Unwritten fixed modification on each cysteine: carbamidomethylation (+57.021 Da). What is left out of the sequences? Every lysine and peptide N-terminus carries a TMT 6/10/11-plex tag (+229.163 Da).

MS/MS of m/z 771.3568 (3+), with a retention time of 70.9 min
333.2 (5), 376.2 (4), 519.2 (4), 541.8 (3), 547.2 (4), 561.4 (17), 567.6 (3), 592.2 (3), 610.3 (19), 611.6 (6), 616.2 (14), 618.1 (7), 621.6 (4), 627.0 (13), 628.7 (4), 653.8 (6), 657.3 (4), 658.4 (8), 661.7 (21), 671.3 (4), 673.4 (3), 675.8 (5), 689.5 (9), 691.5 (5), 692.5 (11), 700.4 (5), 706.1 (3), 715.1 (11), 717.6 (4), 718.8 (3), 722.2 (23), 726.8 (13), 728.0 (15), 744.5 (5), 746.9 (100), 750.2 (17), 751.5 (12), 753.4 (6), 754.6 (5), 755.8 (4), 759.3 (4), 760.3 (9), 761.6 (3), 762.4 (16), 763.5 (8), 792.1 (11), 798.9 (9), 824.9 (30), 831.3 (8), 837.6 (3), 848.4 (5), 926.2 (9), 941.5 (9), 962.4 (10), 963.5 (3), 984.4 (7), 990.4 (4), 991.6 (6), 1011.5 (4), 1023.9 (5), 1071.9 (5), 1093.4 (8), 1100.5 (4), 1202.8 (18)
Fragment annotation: y3+ +GTR (333.2); y5+ +AD (519.2); y6+ +V (618.1); y7+ +A (689.5); y8+ +A (760.3); y9+ +A (831.3); y10+ +M (962.4); y11+ +M (1093.4); y11++ (547.2); y12++ +H (616.2); b8++ (610.3); b9++ +M (675.8); b16++ (990.4); y7-H2O+ (671.3); b4-H2O+ (750.2); b7-H3PO4+ (984.4); b8-H3PO4++ (561.4); b9-H3PO4++ (627.0); b10-H3PO4++ (692.5); b11-H3PO4++ (728.0); b13-H3PO4++ (798.9); b16-H3PO4++ (941.5); y10+ isotope (963.5)
Sequence: ELS(+79.97)ESQVHMMAAAVADGTR
Est. probability: 0.80
Could also be: ELSES(+79.97)QVHMMAAAVADGTR (0.15)
Too few site-determining ions to place the modification firmly.
Neutral mass: 2311.049 Da

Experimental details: The sample was sourced from Homo sapiens. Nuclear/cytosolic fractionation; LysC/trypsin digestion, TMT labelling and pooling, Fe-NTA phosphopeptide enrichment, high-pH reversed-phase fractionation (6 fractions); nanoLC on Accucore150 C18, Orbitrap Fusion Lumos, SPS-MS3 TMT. Experimental condition: strain: HEK293T; material: cells; extract: phosphopeptide enrichment (Fe-NTA); fraction: 6. Enzyme used for proteolysis: trypsin. The spectra come from Orbitrap Fusion Lumos, and fragmentation was by CID. Low-resolution MS/MS; allow 0.5 m/z on fragment masses.